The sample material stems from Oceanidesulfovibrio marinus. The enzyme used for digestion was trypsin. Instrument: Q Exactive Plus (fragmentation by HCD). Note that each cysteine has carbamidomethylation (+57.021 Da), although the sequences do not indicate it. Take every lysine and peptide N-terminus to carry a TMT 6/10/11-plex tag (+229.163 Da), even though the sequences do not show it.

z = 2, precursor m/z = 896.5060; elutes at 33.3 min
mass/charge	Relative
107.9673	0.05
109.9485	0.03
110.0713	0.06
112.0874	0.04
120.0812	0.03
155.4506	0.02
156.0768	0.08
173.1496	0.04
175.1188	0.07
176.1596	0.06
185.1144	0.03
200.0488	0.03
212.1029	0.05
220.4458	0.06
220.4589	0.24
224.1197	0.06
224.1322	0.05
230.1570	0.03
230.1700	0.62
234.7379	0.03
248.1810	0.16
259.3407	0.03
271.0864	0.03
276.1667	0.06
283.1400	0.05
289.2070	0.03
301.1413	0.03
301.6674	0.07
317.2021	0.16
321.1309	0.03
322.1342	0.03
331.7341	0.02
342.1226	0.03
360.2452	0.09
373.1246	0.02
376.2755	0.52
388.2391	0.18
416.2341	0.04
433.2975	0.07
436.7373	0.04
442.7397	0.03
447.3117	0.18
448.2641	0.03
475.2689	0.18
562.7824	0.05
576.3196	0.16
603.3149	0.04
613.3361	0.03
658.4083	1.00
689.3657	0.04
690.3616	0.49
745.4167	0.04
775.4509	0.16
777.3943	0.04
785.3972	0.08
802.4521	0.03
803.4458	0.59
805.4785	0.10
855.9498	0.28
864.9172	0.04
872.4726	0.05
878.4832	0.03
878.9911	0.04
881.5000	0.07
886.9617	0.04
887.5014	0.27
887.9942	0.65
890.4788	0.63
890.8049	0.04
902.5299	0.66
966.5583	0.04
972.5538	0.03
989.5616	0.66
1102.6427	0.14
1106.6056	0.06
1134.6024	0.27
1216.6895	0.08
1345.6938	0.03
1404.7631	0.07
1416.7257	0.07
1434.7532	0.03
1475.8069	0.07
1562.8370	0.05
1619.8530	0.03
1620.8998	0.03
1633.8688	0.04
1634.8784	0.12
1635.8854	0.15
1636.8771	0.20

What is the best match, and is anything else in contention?
* SASTNISPFPNAK, confident, 99%

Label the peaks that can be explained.
120.0812 is imm. F, 212.1029 is internal PN, 230.1700 is whole tag, 283.1400 is internal PNA, 289.2070 is a1, 317.2021 is b1, 360.2452 is a2, 376.2755 is y1, 388.2391 is b2, 447.3117 is y2, 475.2689 is b3, 576.3196 is b4, 658.4083 is y4, 690.3616 is b5, 775.4509 is a6, 803.4458 is b6, 805.4785 is y5, 872.4726 is b7-H2O, 887.5014 is prec-H2O^2, 887.9942 is prec-NH3^2, 890.4788 is b7, 902.5299 is y6, 989.5616 is y7, 1102.6427 is y8, 1106.6056 is a9, 1134.6024 is b9, 1216.6895 is y9, 1345.6938 is b11, 1404.7631 is y11, 1416.7257 is b12, 1475.8069 is y12

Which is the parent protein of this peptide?
2-amino-3,7-dideoxy-D-threo-hept-6-ulosonate synthase (DQK91_05055, A0A6P1ZNY8), residues 80 to 92.

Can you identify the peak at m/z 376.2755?
Ion: y1. m/z: 376.2755. Corresponds to the last residue (K), charge 1+.

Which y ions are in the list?
y1, y2, y4, y5, y6, y7, y8, y9, y11 and y12.

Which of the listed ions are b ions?
b1, b2, b3, b4, b5, b6, b7, b9, b11 and b12.